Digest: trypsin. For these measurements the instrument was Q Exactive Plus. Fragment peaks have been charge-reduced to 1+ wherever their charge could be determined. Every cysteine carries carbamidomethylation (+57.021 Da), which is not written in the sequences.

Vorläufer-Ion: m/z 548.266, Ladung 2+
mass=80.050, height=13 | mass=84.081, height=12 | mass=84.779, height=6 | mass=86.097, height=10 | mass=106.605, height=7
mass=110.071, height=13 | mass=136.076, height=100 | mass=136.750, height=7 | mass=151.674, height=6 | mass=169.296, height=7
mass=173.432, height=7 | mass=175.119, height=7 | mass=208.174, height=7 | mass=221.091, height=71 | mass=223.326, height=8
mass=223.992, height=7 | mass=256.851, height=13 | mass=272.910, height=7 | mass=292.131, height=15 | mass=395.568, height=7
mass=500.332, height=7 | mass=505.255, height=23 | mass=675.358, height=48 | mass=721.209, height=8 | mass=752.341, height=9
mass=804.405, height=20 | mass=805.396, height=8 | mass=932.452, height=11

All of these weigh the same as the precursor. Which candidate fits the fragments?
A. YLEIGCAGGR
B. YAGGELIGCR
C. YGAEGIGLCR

Select C (YGAEGIGLCR).

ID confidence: confident, 99%
Peak annotations: 175.119 is y1 +R | 505.255 is y4 +GLC | 675.358 is y6 +GI | 804.405 is y7 +E | 932.452 is y9 +GA | 221.091 is b2 +YG | 292.131 is b3 +A | 86.097 is imm(L/I) | 136.076 is imm(Y)